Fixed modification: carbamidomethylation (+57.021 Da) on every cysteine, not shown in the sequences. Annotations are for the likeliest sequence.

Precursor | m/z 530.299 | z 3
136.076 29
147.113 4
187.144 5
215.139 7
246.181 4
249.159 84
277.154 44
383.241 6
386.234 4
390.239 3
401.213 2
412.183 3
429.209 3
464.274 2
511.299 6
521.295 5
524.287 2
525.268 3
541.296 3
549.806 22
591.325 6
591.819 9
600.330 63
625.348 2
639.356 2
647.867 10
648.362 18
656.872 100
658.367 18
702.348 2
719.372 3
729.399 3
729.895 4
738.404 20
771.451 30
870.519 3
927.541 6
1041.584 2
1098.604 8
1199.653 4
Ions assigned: 147.11 (y1+ +K) | 246.18 (y2+ +V) | 383.24 (y3+ +H) | 511.30 (y4+ +Q) | 658.37 (y5+ +F) | 771.45 (y6+ +L) | 870.52 (y7+ +V) | 927.54 (y8+ +G) | 464.27 (y8++) | 1041.58 (y9+ +N) | 521.30 (y9++) | 1098.60 (y10+ +G) | 549.81 (y10++) | 1199.65 (y11+ +T) | 600.33 (y11++) | 656.87 (y12++ +I) | 738.40 (y13++ +Y) | 277.15 (b2+ +LY) | 390.24 (b3+ +I) | 719.37 (b7+) | 541.30 (y10-NH3++) | 591.33 (y11-H2O++) | 591.82 (y11-NH3++) | 647.87 (y12-H2O++) | 648.36 (y12-NH3++) | 729.40 (y13-H2O++) | 729.90 (y13-NH3++) | 702.35 (b7-NH3+) | 249.16 (a2+) | 187.14 (int. IT-CO) | 215.14 (int. IT) | 136.08 (imm(Y))
Top candidate: LYITGNGVLFQHVK
Estimated confidence: 0.99
Competing matches: none
Mods: none
Formula: C75H117N19O19
Calculated monoisotopic mass: 1587.8773 Da
Explained intensity: 96%
Precursor neutral mass: 1587.875 Da

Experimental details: Sample details: run type: standard. Fragmented using HCD. Origin: chemical peptide synthesis.